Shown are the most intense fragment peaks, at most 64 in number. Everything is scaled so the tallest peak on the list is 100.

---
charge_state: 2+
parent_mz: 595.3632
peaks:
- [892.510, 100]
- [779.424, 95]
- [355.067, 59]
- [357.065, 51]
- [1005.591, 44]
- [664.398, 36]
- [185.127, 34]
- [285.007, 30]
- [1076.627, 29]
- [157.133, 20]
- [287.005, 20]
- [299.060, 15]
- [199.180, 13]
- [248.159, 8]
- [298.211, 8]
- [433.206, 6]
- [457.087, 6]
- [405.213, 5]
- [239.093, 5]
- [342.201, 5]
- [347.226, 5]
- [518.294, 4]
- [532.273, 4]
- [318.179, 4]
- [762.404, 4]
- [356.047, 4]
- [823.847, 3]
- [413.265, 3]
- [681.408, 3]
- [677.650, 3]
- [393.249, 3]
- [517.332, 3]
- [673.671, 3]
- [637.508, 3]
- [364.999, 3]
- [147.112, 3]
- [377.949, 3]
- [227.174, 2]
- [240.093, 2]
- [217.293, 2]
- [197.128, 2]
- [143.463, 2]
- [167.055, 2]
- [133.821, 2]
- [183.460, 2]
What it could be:
#1 LAILDFGLVTK (prob. 99%)
Elemental formula: C57H96N12O15; Monoisotopic mass: 1188.7118 Da; Mass error: +0.0 ppm; Intensity explained: 63%; Bonds covered: 9 of 10; Order not fixed by the main ion series: G7-L8
Peak annotations: 147.112 -> y1, 157.133 -> a2, 185.127 -> b2, 199.180 -> int. IL-CO, 227.174 -> int. IL, 248.159 -> y2, 298.211 -> b3, 318.179 -> int. FGL, 342.201 -> int. ILD, 347.226 -> y3, 433.206 -> int. LDFG, 517.332 -> y5, 664.398 -> y6, 762.404 -> y7-NH3, 779.424 -> y7, 892.510 -> y8, 1005.591 -> y9, 1076.627 -> y10

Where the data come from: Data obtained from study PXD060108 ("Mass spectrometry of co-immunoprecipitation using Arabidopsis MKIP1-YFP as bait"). Derived from Arabidopsis thaliana. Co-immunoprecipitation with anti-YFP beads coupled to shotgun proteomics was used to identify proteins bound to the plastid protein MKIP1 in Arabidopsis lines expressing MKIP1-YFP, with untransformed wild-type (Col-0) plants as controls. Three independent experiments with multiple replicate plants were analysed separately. Recorded for this sample: strain: Col-0; extract: anti-YFP co-immunoprecipitate. The digesting enzyme was trypsin. Acquisition instrument: Q Exactive. The peak lists were processed by MaxQuant, which moves fragments of known charge to their 1+ m/z.